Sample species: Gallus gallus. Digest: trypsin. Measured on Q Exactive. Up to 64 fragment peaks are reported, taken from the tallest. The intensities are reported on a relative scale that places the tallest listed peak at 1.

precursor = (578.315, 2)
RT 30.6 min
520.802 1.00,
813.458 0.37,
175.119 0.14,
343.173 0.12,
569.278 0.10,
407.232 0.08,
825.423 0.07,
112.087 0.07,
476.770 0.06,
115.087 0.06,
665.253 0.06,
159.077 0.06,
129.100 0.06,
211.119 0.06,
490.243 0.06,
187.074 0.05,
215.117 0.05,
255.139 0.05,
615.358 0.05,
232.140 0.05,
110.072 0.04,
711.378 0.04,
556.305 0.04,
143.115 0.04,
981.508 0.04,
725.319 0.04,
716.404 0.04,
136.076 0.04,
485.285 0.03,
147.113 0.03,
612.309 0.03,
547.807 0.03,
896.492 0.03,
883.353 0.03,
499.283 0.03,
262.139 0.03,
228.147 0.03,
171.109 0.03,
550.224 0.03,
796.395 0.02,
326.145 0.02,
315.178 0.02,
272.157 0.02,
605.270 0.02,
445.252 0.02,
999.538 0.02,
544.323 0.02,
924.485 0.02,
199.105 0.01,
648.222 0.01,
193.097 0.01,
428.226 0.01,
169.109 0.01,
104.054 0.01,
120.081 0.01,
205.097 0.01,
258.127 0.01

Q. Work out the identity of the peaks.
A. 112.087 -> Imm-R-NH3, 159.077 -> a(2), 175.119 -> y(1), 187.074 -> b(2), 228.147 -> AR internal, 232.140 -> y(2), 315.178 -> a(3), 326.145 -> b(3)-NH3, 343.173 -> b(3), 407.232 -> y(8)++, 428.226 -> y(4)-NH3, 445.252 -> y(4), 476.770 -> y(9)-NH3++, 485.285 -> y(9)++, 520.802 -> y(10)++, 544.323 -> y(5), 612.309 -> b(6), 615.358 -> y(6), 711.378 -> b(7), 716.404 -> y(7), 813.458 -> y(8), 825.423 -> b(8), 896.492 -> a(9), 924.485 -> b(9), 981.508 -> b(10)

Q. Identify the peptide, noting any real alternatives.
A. {"DARPTAVNVGR": 0.99}
Likely interfering peptide: RDYDDMSPR, 2+, precursor 577.75. Ions: 490.243 -> y(4), 550.224 -> b(4), 605.270 -> y(5), 665.253 -> b(5)